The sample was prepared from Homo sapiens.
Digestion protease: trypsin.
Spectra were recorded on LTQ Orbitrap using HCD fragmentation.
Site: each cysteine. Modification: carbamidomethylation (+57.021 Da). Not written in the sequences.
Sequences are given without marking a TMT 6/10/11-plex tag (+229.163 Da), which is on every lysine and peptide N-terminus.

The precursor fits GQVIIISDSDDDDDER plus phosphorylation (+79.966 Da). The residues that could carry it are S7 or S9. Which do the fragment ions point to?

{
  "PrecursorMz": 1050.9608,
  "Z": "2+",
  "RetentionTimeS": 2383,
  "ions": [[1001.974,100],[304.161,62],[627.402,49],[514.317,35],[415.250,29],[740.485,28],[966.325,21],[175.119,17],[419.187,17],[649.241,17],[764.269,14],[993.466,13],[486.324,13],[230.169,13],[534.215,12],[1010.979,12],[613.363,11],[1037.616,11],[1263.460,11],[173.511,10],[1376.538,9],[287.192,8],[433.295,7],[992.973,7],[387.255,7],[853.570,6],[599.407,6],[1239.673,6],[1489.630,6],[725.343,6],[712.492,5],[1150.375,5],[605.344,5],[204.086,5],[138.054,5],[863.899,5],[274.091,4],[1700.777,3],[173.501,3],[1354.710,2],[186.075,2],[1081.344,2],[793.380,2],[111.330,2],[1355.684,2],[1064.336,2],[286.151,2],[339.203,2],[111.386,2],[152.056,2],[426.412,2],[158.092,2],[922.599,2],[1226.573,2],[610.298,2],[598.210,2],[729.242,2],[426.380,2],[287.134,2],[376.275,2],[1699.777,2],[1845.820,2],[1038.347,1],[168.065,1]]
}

The site that agrees with y8 at 966.325 and y9 at 1081.344 is S7 and not S9. Position of the modification: S7. Written out: GQVIIIS[Phospho]DSDDDDDER.

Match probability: 99%
Marked peaks: y1-17 158.092 | y1 175.119 | whole tag 230.169 | y2-18 286.151 | y2-17 287.134 | b1 287.192 | y2 304.161 | a2 387.255 | b2 415.250 | y3 419.187 | a3 486.324 | b3 514.317 | y4 534.215 | a4 599.407 | b4 627.402 | y5 649.241 | a5 712.492 | b5 740.485 | y6 764.269 | b6 853.570 | b7-98 922.599 | y8 966.325 | precursor-98(2+) 1001.974 | b8-98 1037.616 | y9-17 1064.336 | y9 1081.344 | y10-98 1150.375 | b10-98 1239.673 | y11-98 1263.460 | b11-98 1354.710 | y12-98 1376.538 | y13-98 1489.630 | b14-98 1699.777